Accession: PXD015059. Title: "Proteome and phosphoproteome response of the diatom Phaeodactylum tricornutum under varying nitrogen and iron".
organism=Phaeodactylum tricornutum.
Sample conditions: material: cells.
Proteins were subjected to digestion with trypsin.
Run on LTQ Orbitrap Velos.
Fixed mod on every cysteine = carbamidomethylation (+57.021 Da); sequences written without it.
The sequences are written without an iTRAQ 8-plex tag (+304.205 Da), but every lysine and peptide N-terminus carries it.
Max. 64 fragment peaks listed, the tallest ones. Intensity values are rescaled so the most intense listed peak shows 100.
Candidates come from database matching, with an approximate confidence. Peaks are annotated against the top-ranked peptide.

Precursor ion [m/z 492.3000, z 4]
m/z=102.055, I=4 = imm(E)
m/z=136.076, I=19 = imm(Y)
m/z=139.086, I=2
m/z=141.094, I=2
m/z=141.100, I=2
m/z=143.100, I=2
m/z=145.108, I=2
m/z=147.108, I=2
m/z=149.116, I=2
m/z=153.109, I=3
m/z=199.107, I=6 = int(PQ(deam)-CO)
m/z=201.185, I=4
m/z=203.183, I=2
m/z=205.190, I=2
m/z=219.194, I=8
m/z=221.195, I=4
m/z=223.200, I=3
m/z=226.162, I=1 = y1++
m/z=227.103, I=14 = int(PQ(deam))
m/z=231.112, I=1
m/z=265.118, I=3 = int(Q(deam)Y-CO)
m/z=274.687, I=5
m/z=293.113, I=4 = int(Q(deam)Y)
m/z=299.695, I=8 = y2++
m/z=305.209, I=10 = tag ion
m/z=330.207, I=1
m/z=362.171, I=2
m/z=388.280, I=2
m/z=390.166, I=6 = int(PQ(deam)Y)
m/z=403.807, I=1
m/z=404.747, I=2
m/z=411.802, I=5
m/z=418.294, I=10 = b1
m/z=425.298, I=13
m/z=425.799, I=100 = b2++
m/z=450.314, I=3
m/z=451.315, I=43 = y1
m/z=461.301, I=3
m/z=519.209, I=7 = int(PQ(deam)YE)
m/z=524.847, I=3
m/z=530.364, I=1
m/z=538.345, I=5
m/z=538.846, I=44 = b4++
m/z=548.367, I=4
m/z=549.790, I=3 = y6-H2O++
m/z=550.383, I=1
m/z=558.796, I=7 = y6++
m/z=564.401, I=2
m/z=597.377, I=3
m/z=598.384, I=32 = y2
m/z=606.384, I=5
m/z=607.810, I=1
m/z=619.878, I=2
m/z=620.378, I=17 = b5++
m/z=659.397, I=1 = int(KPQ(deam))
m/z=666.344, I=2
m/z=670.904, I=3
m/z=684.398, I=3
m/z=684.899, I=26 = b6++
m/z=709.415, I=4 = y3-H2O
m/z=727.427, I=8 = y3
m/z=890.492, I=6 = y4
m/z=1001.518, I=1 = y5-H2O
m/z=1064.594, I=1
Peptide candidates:
1. IKPQ(deam)YEFK (0.95)
Mods: deamidation on Q4; Formula: C72[13C]21H148N19[15N]3O23; Precursor error: +0.3 ppm; Explained intensity: 77%; Backbone bonds with an ion: 6 of 7; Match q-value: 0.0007